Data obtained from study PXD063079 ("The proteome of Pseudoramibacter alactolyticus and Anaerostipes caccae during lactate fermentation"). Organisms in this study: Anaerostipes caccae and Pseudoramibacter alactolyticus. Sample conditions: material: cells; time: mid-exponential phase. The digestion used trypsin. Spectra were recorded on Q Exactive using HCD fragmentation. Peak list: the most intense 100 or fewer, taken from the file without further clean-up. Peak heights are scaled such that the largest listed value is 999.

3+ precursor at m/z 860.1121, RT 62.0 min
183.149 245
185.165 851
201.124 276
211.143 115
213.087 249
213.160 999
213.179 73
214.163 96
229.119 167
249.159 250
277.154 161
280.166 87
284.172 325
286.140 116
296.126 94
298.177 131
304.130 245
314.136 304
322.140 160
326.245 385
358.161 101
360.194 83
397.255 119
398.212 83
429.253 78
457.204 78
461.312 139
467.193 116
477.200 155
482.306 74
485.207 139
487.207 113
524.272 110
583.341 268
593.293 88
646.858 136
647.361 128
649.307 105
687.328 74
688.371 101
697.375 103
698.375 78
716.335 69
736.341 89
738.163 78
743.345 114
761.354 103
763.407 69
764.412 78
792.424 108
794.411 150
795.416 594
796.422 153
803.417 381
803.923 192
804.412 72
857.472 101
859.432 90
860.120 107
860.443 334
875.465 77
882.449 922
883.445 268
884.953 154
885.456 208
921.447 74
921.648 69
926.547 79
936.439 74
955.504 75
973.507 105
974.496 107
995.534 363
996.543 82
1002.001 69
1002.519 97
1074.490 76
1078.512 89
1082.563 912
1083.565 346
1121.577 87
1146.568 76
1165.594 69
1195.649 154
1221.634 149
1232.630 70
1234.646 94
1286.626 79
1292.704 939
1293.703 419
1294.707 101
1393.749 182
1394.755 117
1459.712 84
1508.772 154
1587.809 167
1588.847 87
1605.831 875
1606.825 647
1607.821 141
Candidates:
#1 LVLYSSFYPDTPISISPDWLHK, very high, 99%
Chemical formula: C124H180N26O34; Theoretical neutral mass: 2577.3155 Da; Error: -0.4 ppm; Share of listed intensity explained: 79%; Bonds covered: 16 of 21; Source protein: Chlorophyll synthesis pathway protein BchC (ANACAC_02666, B0MGF5); Taxon: Anaerostipes caccae; Neutral mass: 2577.314 Da; Order taken from the database: L1-V2, Y4-S5, S6-F7, P17-D18, H21-K22
Fragment assignments:
284.17 → y2
397.26 → y3
583.34 → y4
795.42 → y6
398.21 → y6(2+)
882.45 → y7
995.53 → y8
1082.56 → y9
1195.65 → y10
1292.70 → y11
646.86 → y11(2+)
1393.75 → y12
697.38 → y12(2+)
1508.77 → y13
1605.83 → y14
803.42 → y14(2+)
884.95 → y15(2+)
1002.00 → y17(2+)
213.16 → b2
326.25 → b3
973.51 → b8
1286.63 → b11
688.37 → y12-H2O(2+)
1587.81 → y14-H2O
794.41 → y14-H2O(2+)
792.42 → b7-H2O
955.50 → b8-H2O
185.17 → a2
860.12 → p(3+)
183.15 → int. PI-CO
201.12 → int. IS
211.14 → int. PI
213.09 → int. PD
249.16 → int. LY-CO
277.15 → int. LY
280.17 → int. PIS-H2O
296.13 → int. PDT-H2O
298.18 → int. PIS
304.13 → int. SSF-H2O
314.14 → int. PDT
322.14 → int. SSF
477.20 → int. YPDT
485.21 → int. YSSF
524.27 → int. PDTPI
649.31 → int. PDWLH
214.16 → b2 iso1
647.36 → y11(2+) iso1
796.42 → y6 iso1
803.92 → y14(2+) iso1
883.45 → y7 iso1
885.46 → y15(2+) iso1
996.54 → y8 iso1
1083.57 → y9 iso1
1293.70 → y11 iso1
1294.71 → y11 iso2
1394.76 → y12 iso1
1606.83 → y14 iso1
1607.82 → y14 iso2